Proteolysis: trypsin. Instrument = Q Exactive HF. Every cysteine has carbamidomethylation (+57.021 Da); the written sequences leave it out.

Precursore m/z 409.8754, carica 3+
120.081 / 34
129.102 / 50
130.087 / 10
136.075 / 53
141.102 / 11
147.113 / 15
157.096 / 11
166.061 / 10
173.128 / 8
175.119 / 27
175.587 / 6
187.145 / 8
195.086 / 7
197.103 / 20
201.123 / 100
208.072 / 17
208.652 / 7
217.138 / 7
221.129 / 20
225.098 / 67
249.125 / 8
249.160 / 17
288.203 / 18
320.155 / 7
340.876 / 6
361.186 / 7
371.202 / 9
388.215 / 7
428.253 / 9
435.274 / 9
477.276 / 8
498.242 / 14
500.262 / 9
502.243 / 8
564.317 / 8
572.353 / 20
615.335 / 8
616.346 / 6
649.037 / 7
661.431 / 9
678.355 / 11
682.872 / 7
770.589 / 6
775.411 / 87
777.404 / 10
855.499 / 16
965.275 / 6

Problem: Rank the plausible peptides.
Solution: DLSHPNEFIR 99%

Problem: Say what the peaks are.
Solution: 201.123 (a2) | 775.411 (y6) | 120.081 (imm. F) | 175.119 (y1) | 288.203 (y2) | 678.355 (y5) | 435.274 (y3) | 500.262 (y8^2) | 564.317 (y4) | 388.215 (y6^2)

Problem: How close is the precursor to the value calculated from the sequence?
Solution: Computed m/z 409.8754, giving 0.0 ppm error.

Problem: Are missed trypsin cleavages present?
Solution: Zero missed sites.